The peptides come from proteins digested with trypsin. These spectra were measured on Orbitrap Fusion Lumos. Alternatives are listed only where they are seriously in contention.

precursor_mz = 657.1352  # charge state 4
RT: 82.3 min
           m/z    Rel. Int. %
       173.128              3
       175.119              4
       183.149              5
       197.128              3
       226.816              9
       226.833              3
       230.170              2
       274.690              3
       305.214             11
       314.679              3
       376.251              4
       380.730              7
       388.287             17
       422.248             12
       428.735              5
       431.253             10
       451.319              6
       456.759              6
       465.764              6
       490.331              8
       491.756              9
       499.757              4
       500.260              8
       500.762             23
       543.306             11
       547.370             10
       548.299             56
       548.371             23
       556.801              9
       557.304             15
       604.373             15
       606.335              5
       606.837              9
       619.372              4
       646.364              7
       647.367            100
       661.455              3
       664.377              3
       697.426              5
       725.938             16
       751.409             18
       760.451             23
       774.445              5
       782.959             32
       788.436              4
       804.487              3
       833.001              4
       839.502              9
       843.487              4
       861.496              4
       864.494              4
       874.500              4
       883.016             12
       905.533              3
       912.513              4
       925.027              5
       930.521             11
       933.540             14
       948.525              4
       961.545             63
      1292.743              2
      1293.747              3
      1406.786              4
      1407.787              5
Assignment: [+304.2071]-AGDVITSLNGK[+304.2071]PISSFAALR, very strong, 99%
Modifications: a TMTpro tag on the N-terminus and a TMTpro tag on K11
Calculated monoisotopic mass: 2624.5147 Da
Error: -1.1 ppm
Cleavages seen: 14 of 19
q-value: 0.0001
Measured neutral mass: 2624.512 Da
Order not fixed by the main ion series: G2-D3, S15-L19
Peak assignments:
175.119,y1
664.377,y6
751.409,y7
864.494,y8
961.545,y9
697.426,y10++
725.938,y11++
782.959,y12++
839.502,y13++
883.016,y14++
933.540,y15++
376.251,b1
548.299,b3
647.367,b4
760.451,b5
861.496,b6
948.525,b7
833.001,b11++
646.364,y6-H2O
774.445,y12-NH3++
874.500,y14-NH3++
925.027,y15-NH3++
843.487,b6-H2O
930.521,b7-H2O
619.372,a4
490.331,internal-GK[+304.2071]
604.373,internal-NGK[+304.2071]
305.214,tag ion